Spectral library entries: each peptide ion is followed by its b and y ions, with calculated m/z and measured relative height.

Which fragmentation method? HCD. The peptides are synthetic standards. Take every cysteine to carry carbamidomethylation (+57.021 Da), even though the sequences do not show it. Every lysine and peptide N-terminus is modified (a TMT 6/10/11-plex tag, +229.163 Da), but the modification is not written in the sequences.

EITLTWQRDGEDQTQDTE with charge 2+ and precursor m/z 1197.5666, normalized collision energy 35
(359.213, 999) b1
(837.420, 989) b12(2+)
(573.345, 509) b3
(1073.516, 500) b16(2+)
(472.297, 420) b2
(686.429, 320) b4
(787.476, 320) b5
(686.875, 310) b9(2+)
(779.907, 150) b11(2+)
(1016.003, 120) b15(2+)
(901.450, 110) b13(2+)
(973.556, 70) b6
(1101.614, 70) b7
(951.973, 60) b14(2+)
(1124.040, 60) b17(2+)
(148.060, 50) y1
(249.108, 50) y2
(492.194, 40) y4
(1372.742, 40) b9
(1293.519, 30) y11
(593.241, 20) y5
(715.385, 20) b10(2+)
(721.300, 20) y6
(1673.833, 20) b12

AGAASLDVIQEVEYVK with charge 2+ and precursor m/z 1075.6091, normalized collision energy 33
(815.446, 999) b7
(376.276, 849) y1
(914.514, 629) b8
(1027.599, 559) b9
(638.407, 490) y3
(767.450, 390) y4
(475.344, 320) y2
(429.266, 310) b3
(1335.772, 300) y9
(500.303, 270) b4
(1284.700, 260) b11
(1383.768, 260) b12
(301.207, 240) b1
(1450.799, 240) y10
(866.518, 230) y5
(1123.620, 230) y7
(1155.657, 230) b10
(587.335, 220) b5
(358.229, 210) b2
(1236.704, 170) y8
(700.419, 150) b6

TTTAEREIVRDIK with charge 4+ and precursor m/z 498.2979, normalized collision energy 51
(376.276, 999) y1
(432.266, 490) b2
(331.218, 440) b1
(533.313, 430) b3
(489.360, 390) y2
(509.772, 350) b7(2+)
(445.251, 330) b6(2+)
(604.350, 310) b4
(566.314, 150) b8(2+)
(287.190, 120) y5(3+)
(551.345, 120) y7(2+)
(733.393, 120) b5
(486.824, 80) y6(2+)
(430.282, 70) y5(2+)
(501.277, 70) b11(3+)
(615.848, 70) b9(2+)
(380.748, 40) y4(2+)
(462.935, 40) b10(3+)
(751.412, 30) b11(2+)